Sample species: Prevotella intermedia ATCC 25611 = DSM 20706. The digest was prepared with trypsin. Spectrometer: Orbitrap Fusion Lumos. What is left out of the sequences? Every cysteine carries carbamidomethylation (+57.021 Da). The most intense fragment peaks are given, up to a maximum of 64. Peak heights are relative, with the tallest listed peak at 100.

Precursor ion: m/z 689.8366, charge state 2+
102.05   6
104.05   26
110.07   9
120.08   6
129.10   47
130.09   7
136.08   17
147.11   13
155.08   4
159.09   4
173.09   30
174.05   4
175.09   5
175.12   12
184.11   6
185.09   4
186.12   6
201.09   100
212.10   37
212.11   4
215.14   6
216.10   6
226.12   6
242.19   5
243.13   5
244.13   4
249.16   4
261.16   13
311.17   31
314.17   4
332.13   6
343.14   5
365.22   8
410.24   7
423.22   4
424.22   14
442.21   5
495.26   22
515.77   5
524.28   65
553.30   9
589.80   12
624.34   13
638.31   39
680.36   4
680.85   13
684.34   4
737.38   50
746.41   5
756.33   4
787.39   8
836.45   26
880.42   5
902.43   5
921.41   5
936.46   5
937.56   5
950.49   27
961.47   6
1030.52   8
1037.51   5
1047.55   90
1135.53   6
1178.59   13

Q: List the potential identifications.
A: AEMPNVVE[Methyl]AYNK
Chance of being right: 0.90
Next best: none

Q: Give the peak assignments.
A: 102.05 immonium E; 104.05 immonium M; 129.10 y1-H2O; 130.09 y1-NH3; 136.08 immonium Y; 147.11 y1; 173.09 a2; 184.11 int PN-CO; 201.09 b2; 212.10 int PN; 215.14 int VE[Methyl]-CO; 243.13 int VE[Methyl]; 244.13 y2-NH3; 261.16 y2; 311.17 int PNV; 314.17 int VE[Methyl]A; 332.13 b3; 343.14 int MPN; 410.24 int PNVV; 424.22 y3; 442.21 int MPNV; 495.26 y4; 515.77 y9-NH3^2+; 524.28 y9^2+; 553.30 int PNVVE[Methyl]; 589.80 y10^2+; 624.34 int PNVVE[Methyl]A; 638.31 y5; 737.38 y6; 836.45 y7; 950.49 y8; 1030.52 y9-NH3; 1047.55 y9; 1178.59 y10